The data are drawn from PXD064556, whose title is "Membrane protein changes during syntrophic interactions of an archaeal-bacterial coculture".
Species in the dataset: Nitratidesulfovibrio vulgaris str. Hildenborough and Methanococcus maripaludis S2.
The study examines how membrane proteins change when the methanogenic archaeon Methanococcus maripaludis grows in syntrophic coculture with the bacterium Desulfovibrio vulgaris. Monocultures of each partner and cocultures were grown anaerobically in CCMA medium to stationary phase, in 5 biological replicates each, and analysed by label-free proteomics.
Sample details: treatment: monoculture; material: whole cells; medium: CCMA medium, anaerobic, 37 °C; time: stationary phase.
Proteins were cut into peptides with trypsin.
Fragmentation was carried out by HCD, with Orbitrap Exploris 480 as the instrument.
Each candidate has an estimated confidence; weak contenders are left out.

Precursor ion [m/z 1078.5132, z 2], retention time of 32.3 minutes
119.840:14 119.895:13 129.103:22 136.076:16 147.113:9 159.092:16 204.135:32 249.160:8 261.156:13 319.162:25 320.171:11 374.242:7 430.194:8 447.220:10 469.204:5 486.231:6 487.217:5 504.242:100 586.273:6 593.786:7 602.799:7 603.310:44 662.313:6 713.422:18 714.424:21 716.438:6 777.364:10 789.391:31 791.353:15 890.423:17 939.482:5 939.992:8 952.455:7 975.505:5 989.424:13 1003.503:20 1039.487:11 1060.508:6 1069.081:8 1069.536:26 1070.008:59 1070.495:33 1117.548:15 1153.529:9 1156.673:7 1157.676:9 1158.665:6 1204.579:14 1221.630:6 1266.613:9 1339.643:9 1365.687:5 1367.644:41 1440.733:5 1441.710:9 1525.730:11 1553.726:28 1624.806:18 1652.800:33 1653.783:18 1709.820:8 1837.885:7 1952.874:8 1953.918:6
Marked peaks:
147.113  y1+ +K
204.135  y2+ +G
319.162  y3+ +D
447.220  y4+ +Q
504.242  y5+ +G
603.310  y6+ +V
789.391  y7+ +W
952.455  y8+ +Y
1039.487  y9+ +S
1153.529  y10+ +N
1266.613  y11+ +L
1365.687  y12+ +V
320.171  b2+ +RY
662.313  b5+ +PNM
791.353  b6+ +E
890.423  b7+ +V
1003.503  b8+ +L
1117.548  b9+ +N
1204.579  b10+ +S
602.799  b10++
1367.644  b11+ +Y
1553.726  b12+ +W
777.364  b12++
1652.800  b13+ +V
1709.820  b14+ +G
1837.885  b15+ +Q
129.103  y1-H2O+
430.194  y4-NH3+
486.231  y5-H2O+
487.217  y5-NH3+
593.786  b10-H2O++
975.505  a8+
1339.643  a11+
1525.730  a12+
1624.806  a13+
1070.008  precursor-NH3++
136.076  Imm-Y
159.092  Imm-W
Potential peptides:
1. RYPNMEVLNSYWVGQDGK, very likely, 90%
Modifications: none
Chemical formula: C96H142N26O29S
Share of listed intensity explained: 71%
Bond coverage: 14 of 17
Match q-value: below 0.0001
From protein: Large ribosomal subunit protein eL15 (rpl15e, P61370)
Precursor neutral mass: 2155.012 Da
Stretches of unproven order: R1-Y2, P3-M5